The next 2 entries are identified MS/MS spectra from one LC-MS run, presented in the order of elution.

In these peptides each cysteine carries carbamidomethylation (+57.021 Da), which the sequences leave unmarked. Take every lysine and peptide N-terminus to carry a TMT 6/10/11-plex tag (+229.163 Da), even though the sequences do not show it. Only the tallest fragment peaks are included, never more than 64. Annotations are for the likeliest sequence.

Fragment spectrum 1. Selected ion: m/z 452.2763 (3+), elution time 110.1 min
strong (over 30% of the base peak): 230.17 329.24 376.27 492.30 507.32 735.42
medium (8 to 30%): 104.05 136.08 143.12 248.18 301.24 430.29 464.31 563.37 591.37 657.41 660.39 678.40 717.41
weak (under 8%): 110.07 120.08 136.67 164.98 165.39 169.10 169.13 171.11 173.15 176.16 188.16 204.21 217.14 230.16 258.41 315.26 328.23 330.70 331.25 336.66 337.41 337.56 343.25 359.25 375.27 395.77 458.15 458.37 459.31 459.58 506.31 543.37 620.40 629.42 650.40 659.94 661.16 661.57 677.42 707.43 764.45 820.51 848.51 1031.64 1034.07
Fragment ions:
376.27 y1 +K
507.32 y2 +M
620.40 y3 +L
677.42 y4 +G
764.45 y5 +S
329.24 b1 +V
492.30 b2 +Y
591.37 b3 +V
678.40 b4 +S
735.42 b5 +G
848.51 b6 +L
359.25 y1-NH3
330.70 y4-NH3++
660.39 b4-H2O
717.41 b5-H2O
301.24 a1
464.31 a2
563.37 a3
650.40 a4
707.43 a5
820.51 a6
143.12 int GL-CO
171.11 int GL
104.05 immonium M
136.08 immonium Y
230.17 whole tag
ID: VYVSGLMK
Confidence in the match: almost certain
Protein: Adipocyte plasma membrane-associated protein (Apmap, Q9D7N9) | Neutral mass: 1353.807 Da

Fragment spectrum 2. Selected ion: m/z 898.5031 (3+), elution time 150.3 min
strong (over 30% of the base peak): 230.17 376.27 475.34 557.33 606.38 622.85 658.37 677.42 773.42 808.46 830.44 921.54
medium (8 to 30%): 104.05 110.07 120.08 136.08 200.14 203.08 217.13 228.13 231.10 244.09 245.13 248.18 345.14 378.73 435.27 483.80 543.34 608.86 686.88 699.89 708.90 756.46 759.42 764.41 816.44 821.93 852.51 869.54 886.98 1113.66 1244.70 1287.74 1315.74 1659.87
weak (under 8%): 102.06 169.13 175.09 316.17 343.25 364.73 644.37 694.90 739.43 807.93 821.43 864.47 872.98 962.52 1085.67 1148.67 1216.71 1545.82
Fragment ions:
376.27 y1 +K
475.34 y2 +V
606.38 y3 +M
677.42 y4 +A
808.46 y5 +M
921.54 y6 +I
1148.67 y8 +NI
343.25 b1 +I
756.46 b4 +RQE
378.73 b4++
869.54 b5 +L
435.27 b5++
483.80 b6++ +P
1113.66 b7 +F
557.33 b7++
1244.70 b8 +M
622.85 b8++
1315.74 b9 +A
658.37 b9++
708.90 b10++ +T
1545.82 b11 +E
773.42 b11++
1659.87 b12 +N
830.44 b12++
886.98 b13++ +I
739.43 b4-NH3
852.51 b5-NH3
699.89 b10-H2O++
764.41 b11-H2O++
821.43 b12-H2O++
821.93 b12-NH3++
1085.67 a7
1216.71 a8
1287.74 a9
175.09 int MA-CO
200.14 int NI-CO
203.08 int MA
217.13 int PF-CO
228.13 int NI
231.10 int TE
244.09 int EN
245.13 int PF
316.17 int IMA
345.14 int TEN
102.06 immonium E
104.05 immonium M
120.08 immonium F
230.17 whole tag
ID: IRQELPFMATENIIMAMVK
Confidence in the match: almost certain
Protein: Adenylosuccinate lyase (Adsl, P54822) | Neutral mass: 2692.487 Da

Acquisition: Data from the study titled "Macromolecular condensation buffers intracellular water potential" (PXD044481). Organism: Mus musculus. Experimental condition: material: primary lung fibroblasts; tmt channels: control, hypoosmotic, hyperosmotic, low temperature, high temperature (duplicates) mixed in one run. Proteolytic enzyme: trypsin. The spectra come from Q Exactive, and fragmentation was by HCD.